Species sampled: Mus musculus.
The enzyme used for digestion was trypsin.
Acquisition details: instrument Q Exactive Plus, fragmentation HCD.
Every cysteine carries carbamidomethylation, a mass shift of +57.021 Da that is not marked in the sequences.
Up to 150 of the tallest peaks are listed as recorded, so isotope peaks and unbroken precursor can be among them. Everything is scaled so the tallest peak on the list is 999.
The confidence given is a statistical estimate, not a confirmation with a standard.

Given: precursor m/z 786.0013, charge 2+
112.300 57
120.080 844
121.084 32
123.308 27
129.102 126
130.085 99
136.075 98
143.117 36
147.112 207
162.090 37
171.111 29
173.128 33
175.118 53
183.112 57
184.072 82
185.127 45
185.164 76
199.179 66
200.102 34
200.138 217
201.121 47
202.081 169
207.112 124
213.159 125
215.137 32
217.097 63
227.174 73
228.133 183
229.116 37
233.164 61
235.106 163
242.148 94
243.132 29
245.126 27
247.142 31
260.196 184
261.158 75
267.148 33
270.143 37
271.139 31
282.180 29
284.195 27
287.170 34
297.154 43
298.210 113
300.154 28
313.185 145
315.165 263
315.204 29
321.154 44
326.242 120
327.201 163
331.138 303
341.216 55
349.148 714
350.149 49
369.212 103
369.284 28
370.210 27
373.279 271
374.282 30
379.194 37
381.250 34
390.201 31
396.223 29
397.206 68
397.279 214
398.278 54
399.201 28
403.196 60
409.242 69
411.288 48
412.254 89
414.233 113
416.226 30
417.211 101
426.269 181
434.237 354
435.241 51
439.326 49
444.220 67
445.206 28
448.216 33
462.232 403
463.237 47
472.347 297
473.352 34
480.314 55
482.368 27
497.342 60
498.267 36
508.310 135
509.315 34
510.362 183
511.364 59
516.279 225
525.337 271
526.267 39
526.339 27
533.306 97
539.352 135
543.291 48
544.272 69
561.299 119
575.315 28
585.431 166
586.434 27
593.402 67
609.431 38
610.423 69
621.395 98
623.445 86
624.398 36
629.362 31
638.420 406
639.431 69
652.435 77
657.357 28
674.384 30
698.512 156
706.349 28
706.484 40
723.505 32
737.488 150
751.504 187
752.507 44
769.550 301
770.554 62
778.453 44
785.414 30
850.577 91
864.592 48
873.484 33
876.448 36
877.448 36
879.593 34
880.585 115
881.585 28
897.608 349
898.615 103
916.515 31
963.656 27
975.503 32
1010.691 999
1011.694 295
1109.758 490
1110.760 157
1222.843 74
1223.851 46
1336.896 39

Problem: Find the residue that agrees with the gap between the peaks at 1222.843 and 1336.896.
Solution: That is a gap of 114.053, so it matches asparagine (N) (residue mass 114.043).

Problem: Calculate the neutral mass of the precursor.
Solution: First m/z − 1.00728, then × 2: 1569.988 Da.

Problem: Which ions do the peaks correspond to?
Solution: {"147.11": "y1+ +K", "260.20": "y2+ +L", "373.28": "y3+ +L", "472.35": "y4+ +V", "585.43": "y5+ +L", "698.51": "y6+ +L", "769.55": "y7+ +A", "897.61": "y8+ +Q", "1010.69": "y9+ +L", "1109.76": "y10+ +V", "1222.84": "y11+ +L", "1336.90": "y12+ +N", "235.11": "b2+ +FS", "349.15": "b3+ +N", "462.23": "b4+ +L", "561.30": "b5+ +V", "674.38": "b6+ +L", "873.48": "b8+ +QA", "129.10": "y1-H2O+", "130.09": "y1-NH3+", "880.59": "y8-NH3+", "217.10": "b2-H2O+", "331.14": "b3-H2O+", "444.22": "b4-H2O+", "445.21": "b4-NH3+", "543.29": "b5-H2O+", "544.27": "b5-NH3+", "657.36": "b6-NH3+", "207.11": "a2+", "321.15": "a3+", "434.24": "a4+", "533.31": "a5+", "184.07": "internal SN-H2O", "185.13": "internal AL", "185.16": "internal LV-CO", "199.18": "internal LL-CO", "200.10": "internal QA", "200.14": "internal NL-CO", "202.08": "internal SN", "213.16": "internal LV", "227.17": "internal LL", "228.13": "internal NL", "242.15": "internal LQ", "297.15": "internal SNL-H2O", "298.21": "internal ALL", "313.19": "internal LQA", "315.17": "internal SNL", "326.24": "internal LVL", "327.20": "internal NLV", "341.22": "internal VLQ", "397.28": "internal ALLV", "412.25": "internal VLQA", "414.23": "internal SNLV", "426.27": "internal LQAL", "439.33": "internal LLVL", "120.08": "Imm-F", "121.08": "Imm-F isotope", "350.15": "b3+ isotope", "374.28": "y3+ isotope", "435.24": "a4+ isotope", "463.24": "b4+ isotope", "473.35": "y4+ isotope", "586.43": "y5+ isotope", "770.55": "y7+ isotope", "881.59": "y8-NH3+ isotope", "898.62": "y8+ isotope", "1011.69": "y9+ isotope", "1110.76": "y10+ isotope", "1223.85": "y11+ isotope"}

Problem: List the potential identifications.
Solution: FSNLVLQALLVLLK
Confidence: 0.99

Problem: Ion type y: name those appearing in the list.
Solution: y1, y2, y3, y4, y5, y6, y7, y8, y9, y10, y11 and y12.

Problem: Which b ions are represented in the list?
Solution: b2, b3, b4, b5, b6 and b8.

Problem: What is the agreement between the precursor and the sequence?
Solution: Calc. m/z 786.0002, error +1.4 ppm.